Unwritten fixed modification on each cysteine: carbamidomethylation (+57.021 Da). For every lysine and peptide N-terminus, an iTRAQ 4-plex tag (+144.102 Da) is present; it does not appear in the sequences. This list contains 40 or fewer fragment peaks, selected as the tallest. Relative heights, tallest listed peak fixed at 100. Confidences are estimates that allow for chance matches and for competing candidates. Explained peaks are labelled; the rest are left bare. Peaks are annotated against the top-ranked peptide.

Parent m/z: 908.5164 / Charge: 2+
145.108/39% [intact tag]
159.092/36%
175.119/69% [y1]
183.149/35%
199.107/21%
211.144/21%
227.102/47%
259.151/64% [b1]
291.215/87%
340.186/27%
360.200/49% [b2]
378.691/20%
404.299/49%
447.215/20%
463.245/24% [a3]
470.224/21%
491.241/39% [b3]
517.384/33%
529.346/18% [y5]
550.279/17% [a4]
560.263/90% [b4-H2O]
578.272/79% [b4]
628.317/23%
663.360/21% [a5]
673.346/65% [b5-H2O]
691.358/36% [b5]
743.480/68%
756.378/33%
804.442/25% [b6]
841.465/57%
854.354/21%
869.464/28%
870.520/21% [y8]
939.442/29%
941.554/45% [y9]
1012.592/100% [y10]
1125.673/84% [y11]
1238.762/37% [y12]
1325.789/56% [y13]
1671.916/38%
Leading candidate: NTMSLLAANNLLAGLR
Assignment confidence: almost certain, 99%
Modifications: only the fixed ones
Monoisotopic mass: 1815.0158 Da
Share of listed intensity explained: 58%
Bonds covered: 10 of 15
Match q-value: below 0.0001

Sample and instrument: The biological material was derived from Mus musculus. Sample details: material: sperm; itraq mix: Cmtm4 knockout and wild type. enzyme=trypsin. Measurements were performed with Q Exactive as the instrument.